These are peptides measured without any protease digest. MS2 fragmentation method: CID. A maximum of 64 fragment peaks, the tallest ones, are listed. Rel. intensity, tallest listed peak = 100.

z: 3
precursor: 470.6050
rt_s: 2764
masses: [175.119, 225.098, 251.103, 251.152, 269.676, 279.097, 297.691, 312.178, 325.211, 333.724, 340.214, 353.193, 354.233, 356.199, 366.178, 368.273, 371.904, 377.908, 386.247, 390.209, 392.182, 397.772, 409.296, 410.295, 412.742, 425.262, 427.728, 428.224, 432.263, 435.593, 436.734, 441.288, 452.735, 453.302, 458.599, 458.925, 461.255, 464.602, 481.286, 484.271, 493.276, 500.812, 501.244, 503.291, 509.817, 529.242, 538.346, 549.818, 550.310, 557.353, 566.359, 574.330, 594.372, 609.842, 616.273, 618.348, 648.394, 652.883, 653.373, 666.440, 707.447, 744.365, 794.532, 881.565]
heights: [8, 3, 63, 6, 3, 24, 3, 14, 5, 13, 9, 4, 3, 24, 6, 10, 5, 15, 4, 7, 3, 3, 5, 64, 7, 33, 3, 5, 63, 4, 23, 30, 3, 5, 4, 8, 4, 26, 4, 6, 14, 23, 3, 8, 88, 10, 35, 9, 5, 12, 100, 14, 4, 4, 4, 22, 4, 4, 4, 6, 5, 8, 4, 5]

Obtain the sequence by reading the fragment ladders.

The precursor m/z of 470.6050 at charge 3+ translates to a neutral mass of 1408.793 Da.

y ions in order from the C-terminus, measured from water plus a proton (19.018):
y1 175.119: +156.101 = R
y2 312.178: +137.059 = H
y3 425.262: +113.084 = L/I
y4 538.346: +113.084 = L/I
y5 666.440: +128.094 = K
y6 794.532: +128.092 = K
y7 881.565: +87.033 = S
Delta mass, final y ion to intact peptide (MH+): 528.24 = an unassigned stretch

b ladder as read from the N-terminus, with a proton (1.007) as the base:
b2 279.097: +278.090 = a mass that would fit D + Y, or F + M, or M + M(+15.99)
b3 392.182: +113.085 = L/I
b4 529.242: +137.060 = H
b5 616.273: +87.031 = S
b6 744.365: +128.092 = K

Result: [278.090]LHSKKLLHR, incomplete where a mass is shown. Mass does not tell L from I, so L stands for either.

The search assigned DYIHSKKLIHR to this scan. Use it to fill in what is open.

278.090: DY, 278.090 by calculation
Peptide mass: 1408.794 Da (calculated).

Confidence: 0.99
Assigned peaks: y1 (175.119), y2 (312.178), y3 (425.262), y4 (538.346), y4++ (269.676), y5 (666.440), y5++ (333.724), y6 (794.532), y6++ (397.772), y7 (881.565), y7++ (441.288), y8++ (509.817), y8+++ (340.214), y9++ (566.359), y9+++ (377.908), y10+++ (432.263), b2 (279.097), b3 (392.182), b4 (529.242), b5 (616.273), b6 (744.365), b7++ (436.734), b8++ (493.276), b9++ (549.818), b10++ (618.348), y5-NH3++ (325.211), y8-H2O++ (500.812), y9-H2O++ (557.353), b7-H2O++ (427.728), b7-NH3++ (428.224), b8-H2O++ (484.271), a2 (251.103), a4 (501.244), parent-H2O+++ (464.602), HS internal (225.098), IH internal (251.152), HSK internal (353.193), HSKK internal (481.286)